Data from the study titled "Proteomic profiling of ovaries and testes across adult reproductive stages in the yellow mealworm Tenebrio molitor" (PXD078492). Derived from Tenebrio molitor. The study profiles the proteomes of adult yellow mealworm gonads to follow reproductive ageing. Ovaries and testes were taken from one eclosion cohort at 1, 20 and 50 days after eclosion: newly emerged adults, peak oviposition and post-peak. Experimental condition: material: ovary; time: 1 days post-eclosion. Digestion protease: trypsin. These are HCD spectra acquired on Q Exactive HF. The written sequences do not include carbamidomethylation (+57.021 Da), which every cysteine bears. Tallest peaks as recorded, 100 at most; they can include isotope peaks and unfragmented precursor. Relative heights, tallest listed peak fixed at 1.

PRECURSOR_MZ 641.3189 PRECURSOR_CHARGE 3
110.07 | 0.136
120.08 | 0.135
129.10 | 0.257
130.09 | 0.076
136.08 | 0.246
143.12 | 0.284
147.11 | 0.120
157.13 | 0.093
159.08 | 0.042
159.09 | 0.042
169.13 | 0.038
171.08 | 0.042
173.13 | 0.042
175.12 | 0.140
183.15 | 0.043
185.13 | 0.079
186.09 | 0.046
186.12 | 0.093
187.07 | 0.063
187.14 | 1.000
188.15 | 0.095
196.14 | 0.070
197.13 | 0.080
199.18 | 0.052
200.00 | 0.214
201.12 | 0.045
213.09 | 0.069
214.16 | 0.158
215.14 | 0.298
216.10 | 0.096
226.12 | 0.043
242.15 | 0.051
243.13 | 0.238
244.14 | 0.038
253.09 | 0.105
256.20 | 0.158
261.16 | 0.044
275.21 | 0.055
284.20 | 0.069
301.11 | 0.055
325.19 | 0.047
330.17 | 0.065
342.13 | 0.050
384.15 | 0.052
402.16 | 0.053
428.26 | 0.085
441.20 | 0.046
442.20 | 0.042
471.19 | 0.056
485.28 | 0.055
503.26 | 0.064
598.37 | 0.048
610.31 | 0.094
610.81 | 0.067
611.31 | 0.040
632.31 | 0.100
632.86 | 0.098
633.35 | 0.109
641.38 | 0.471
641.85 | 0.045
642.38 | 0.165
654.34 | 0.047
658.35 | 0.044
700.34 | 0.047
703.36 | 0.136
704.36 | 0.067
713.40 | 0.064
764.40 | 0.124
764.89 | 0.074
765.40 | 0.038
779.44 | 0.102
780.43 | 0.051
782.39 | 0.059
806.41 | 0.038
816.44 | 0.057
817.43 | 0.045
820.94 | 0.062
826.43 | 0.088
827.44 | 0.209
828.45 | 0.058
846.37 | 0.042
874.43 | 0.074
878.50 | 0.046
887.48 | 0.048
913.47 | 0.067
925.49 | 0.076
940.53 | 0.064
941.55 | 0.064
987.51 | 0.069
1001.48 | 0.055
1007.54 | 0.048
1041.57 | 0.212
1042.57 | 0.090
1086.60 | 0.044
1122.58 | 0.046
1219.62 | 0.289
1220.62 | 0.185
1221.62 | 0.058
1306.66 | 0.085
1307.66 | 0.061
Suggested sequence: TIDANTSPDEVFEEVKK
P(correct): 99%
Chemical formula: C83H132N20O32
Mass error: +1.7 ppm
Share of listed intensity explained: 35%
Cleavages seen: 10 of 16
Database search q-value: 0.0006
Protein: UMP-CMP kinase (GEV33_003725, A0A8J6LH96)
Location: 193-209
Taxon: Tenebrio molitor
Fragment matches:
- immonium F, 120.08
- y(1)-H2O, 129.10
- y(1)-NH3, 130.09
- y(1), 147.11
- a(2), 187.14
- a(2) isotope, 188.15
- b(2)-H2O, 197.13
- b(2), 215.14
- y(2), 275.21
- internal DAN, 301.11
- b(3), 330.17
- internal PDE, 342.13
- internal DANT, 402.16
- internal PDEV, 441.20
- y(10)++, 610.31
- y(10)++ isotope, 610.81
- y(10)++ 2nd isotope, 611.31
- y(6), 779.44
- y(7), 878.50
- y(8), 1007.54
- y(9), 1122.58
- y(10), 1219.62
- y(10) isotope, 1220.62
- y(10) 2nd isotope, 1221.62
- y(11), 1306.66
- y(11) isotope, 1307.66